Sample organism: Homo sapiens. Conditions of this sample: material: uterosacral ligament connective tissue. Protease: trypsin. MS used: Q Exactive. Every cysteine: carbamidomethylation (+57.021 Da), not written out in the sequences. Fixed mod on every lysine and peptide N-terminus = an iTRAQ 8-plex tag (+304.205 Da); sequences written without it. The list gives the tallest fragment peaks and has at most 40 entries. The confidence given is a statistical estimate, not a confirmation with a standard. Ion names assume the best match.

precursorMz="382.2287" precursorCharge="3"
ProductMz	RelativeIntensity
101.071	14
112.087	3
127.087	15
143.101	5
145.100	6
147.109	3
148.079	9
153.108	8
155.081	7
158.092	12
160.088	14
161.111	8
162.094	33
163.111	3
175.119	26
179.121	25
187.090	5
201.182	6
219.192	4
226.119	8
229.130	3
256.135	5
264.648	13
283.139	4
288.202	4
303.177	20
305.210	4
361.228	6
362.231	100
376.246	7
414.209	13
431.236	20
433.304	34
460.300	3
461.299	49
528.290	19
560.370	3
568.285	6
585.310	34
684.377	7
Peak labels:
101.071 Q immonium
112.087 R-NH3 immonium
127.087 GP-CO internal
155.081 GP internal
158.092 y1-NH3
175.119 y1
226.119 PQ internal
229.130 y2-NH3
256.135 y5-NH3^2
264.648 y5^2
283.139 GPQ internal
303.177 y3
305.210 cleaved tag
362.231 b1
414.209 y4-NH3
431.236 y4
433.304 a2
461.299 b2
528.290 y5
560.370 b3
568.285 y6-NH3
585.310 y6
684.377 y7
Suggested sequence: GVVGPQGAR (0.99)
Modified residues: only the fixed ones; Theoretical neutral mass: 1143.6667 Da; Error: -2.1 ppm; Matched intensity: 73%; Bonds covered: 7 of 8; Protein: Collagen alpha-2(I) chain (COL1A2, P08123); Protein positions: 157-165; Species: Homo sapiens; Measured neutral mass: 1143.664 Da; Residues the ladder does not order: G7-A8